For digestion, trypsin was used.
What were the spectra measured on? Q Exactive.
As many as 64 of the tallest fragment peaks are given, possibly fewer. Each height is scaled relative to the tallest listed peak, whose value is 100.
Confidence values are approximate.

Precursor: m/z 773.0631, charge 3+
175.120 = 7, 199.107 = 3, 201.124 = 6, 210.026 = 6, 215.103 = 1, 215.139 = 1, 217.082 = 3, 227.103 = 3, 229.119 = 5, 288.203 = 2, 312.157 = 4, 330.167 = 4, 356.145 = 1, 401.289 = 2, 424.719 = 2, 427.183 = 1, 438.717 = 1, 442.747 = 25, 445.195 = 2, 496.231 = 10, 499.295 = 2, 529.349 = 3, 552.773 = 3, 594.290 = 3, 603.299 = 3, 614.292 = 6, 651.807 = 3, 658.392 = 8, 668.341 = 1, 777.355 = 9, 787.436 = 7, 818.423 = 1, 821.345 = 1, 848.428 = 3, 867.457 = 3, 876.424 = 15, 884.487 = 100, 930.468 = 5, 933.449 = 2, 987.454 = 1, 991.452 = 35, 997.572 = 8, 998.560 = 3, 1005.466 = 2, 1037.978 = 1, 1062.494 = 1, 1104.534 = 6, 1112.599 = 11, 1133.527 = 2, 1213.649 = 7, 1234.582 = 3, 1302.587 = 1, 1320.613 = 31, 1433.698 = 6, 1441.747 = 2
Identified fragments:
* 175.120 = y1 +R
* 288.203 = y2 +L
* 401.289 = y3 +L
* 529.349 = y4 +Q
* 658.392 = y5 +E
* 787.436 = y6 +E
* 884.487 = y7 +P
* 442.747 = y7++
* 997.572 = y8 +I
* 499.295 = y8++
* 1112.599 = y9 +D
* 1213.649 = y10 +T
* 1441.747 = y12 +DL
* 614.292 = b6
* 777.355 = b7 +Y
* 876.424 = b8 +V
* 438.717 = b8++
* 991.452 = b9 +D
* 496.231 = b9++
* 1104.534 = b10 +L
* 552.773 = b10++
* 603.299 = b11++ +T
* 1320.613 = b12 +D
* 1433.698 = b13 +I
* 867.457 = y7-NH3
* 594.290 = b11-H2O++
* 651.807 = b12-H2O++
* 848.428 = a8
* 199.107 = int(PE-CO)
* 201.124 = int(DL-CO)
* 215.103 = int(VD)
* 215.139 = int(LT)
* 217.082 = int(TD)
* 227.103 = int(PE)
* 229.119 = int(DL)
* 312.157 = int(DLT-H2O)
* 330.167 = int(DLT)
* 356.145 = int(PEE)
* 445.195 = int(DLTD)
Best match: GIRDGDYVDLTDIPEEQLLR
Probability: 99%
Modified residues: none
Formula: C100H161N27O36
Calculated mass: 2316.1598 Da
Bond coverage: 14 of 19
Further peaks fit a co-eluting peptide: QGATWSDGSPVTAEDFVYSFR (3+), giving y6 818.423, y7 933.449, y8 1062.494, y9 1133.527, y10 1234.582